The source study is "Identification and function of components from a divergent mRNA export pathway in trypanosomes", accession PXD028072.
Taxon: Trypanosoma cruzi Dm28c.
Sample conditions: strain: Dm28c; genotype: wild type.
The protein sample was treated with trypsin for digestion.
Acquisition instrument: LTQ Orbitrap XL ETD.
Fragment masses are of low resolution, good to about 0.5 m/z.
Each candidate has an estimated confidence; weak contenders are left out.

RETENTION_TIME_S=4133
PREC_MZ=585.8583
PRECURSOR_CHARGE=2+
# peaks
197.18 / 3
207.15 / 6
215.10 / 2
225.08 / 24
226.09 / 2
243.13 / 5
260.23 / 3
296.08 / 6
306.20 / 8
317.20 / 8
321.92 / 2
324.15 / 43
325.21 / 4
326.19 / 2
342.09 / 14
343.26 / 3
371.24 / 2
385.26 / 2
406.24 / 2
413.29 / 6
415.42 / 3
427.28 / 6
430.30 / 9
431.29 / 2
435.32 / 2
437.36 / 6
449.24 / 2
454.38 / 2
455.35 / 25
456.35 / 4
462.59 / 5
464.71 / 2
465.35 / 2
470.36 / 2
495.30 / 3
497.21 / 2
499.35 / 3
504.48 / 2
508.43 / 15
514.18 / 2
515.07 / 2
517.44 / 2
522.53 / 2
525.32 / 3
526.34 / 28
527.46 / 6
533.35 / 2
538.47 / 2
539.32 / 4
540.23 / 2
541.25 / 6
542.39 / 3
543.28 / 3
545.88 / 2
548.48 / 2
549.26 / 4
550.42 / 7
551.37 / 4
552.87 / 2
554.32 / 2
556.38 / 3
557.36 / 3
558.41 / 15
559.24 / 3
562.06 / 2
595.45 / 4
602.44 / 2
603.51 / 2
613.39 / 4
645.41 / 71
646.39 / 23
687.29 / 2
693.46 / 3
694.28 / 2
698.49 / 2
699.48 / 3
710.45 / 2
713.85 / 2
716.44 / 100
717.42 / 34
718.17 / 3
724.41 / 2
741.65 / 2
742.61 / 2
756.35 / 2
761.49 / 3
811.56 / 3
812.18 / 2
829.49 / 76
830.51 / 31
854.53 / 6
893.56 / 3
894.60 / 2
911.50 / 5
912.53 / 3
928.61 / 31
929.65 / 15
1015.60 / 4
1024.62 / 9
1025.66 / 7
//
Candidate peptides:
1. (+42.01)-LSVLASQLGIK (0.85)
Molecular formula: C53H95N13O16
Monoisotopic mass: 1169.7020 Da
Mass error: +0.1 ppm
Cleavages seen: 10 of 10
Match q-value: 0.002
Explained peaks: b_2-H2O (225.08), b_2 (243.13), y_2 (260.23), y_3 (317.20), b_3-H2O (324.15), b_3 (342.09), y_4-NH3 (413.29), a_4 (427.28), y_4 (430.30), y_4 isotope (431.29), b_4-H2O (437.36), b_4 (455.35), b_4 isotope (456.35), y_10^2+ or b_5-H2O (508.43), b_5 (526.34), b_5 isotope (527.46), y_5 (558.41), y_5 isotope (559.24), b_6-H2O (595.45), b_6 (613.39), y_6 (645.41), y_6 isotope (646.39), y_7 (716.44), y_7 isotope (717.42), b_7-NH3 (724.41), y_8-H2O (811.56), y_8 (829.49), y_8 isotope (830.51), b_8 (854.53), b_9-H2O (893.56), b_9 (911.50), b_9 isotope (912.53), y_9 (928.61), y_9 isotope (929.65), y_10 (1015.60), b_10 (1024.62)